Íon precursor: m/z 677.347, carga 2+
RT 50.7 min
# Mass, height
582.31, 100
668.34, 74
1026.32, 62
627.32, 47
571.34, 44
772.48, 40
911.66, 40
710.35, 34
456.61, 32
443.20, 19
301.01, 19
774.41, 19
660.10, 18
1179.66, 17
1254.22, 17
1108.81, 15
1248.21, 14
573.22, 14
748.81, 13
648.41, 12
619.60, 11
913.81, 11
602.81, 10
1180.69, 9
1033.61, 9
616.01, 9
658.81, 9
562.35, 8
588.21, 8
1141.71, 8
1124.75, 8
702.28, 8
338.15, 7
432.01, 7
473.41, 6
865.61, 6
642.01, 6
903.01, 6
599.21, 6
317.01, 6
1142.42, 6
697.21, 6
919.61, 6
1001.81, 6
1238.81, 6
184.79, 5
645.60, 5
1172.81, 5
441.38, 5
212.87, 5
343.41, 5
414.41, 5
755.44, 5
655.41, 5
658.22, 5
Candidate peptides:
1. VIDDSNKPFYR, probability 0.50
2. VLDDSNKPFYR, probability 0.50
Observed mass: 1352.679 Da
Assignments, taking the likeliest candidate: 338.15 y2; 443.20 b4; 456.61 y7(2+); 562.35 y9-H2O(2+); 571.34 y9(2+); 582.31 y4; 627.32 b6-NH3 or y10(2+); 668.34 parent-H2O(2+); 710.35 y5; 755.44 b7-NH3; 772.48 b7; 911.66 y7; 1026.32 y8; 1141.71 y9; 1179.66 b10; 1180.69 b10 iso1

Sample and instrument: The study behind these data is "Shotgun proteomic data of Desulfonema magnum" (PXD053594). The sample material stems from Desulfonema magnum str. Montpellier. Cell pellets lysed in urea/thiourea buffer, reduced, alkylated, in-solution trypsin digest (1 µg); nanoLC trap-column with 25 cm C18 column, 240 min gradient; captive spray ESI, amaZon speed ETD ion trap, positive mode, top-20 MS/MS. Sample conditions: material: cells; medium: succinate; extract: whole-cell lysate, in-solution tryptic digest (shotgun). Peptides were generated by digestion with trypsin. Spectra from Bruker Daltonics amaZon series. Fragment masses are of low resolution, good to about 0.5 m/z.